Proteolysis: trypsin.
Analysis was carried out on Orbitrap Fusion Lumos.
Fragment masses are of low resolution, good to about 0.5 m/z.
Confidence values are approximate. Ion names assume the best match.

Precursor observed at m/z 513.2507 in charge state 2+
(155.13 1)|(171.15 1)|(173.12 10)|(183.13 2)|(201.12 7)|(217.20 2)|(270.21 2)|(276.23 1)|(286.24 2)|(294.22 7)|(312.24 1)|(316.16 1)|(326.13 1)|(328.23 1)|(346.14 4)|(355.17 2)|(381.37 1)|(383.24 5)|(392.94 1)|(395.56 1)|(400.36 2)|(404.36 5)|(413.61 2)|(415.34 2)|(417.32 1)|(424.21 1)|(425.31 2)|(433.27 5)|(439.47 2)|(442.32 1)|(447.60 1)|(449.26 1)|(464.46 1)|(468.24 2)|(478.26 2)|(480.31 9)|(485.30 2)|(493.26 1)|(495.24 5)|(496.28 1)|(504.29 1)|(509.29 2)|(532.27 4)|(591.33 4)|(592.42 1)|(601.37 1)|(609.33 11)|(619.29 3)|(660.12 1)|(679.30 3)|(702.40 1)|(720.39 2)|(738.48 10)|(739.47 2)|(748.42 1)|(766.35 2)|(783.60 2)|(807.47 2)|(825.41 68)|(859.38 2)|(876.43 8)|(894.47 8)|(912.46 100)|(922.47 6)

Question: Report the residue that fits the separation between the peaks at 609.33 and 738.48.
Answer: The separation is 129.15, consistent with glutamate (E) at residue mass 129.04.

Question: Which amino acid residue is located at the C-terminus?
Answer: Lysine (K).

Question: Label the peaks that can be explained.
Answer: 173.12 (a2) | 201.12 (b2) | 270.21 (b3-H2O) | 294.22 (y2) | 404.36 (y6-H2O²⁺) | 480.31 (y3) | 591.33 (y4-H2O) | 592.42 (y4-H2O isotope) | 609.33 (y4) | 720.39 (y5-H2O) | 738.48 (y5) | 739.47 (y5 isotope) | 807.47 (y6-H2O) | 825.41 (y6) | 894.47 (y7-H2O) | 912.46 (y7)

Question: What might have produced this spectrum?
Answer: LSSEEWFK
Confidence in the match: 0.99

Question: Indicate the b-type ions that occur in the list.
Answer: b2.

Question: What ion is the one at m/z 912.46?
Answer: The annotation at m/z 912.46 is y7, which stands for the last 7 residues (SSEEWFK), charge 1+.

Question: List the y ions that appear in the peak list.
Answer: y2, y3, y4, y5, y6 and y7.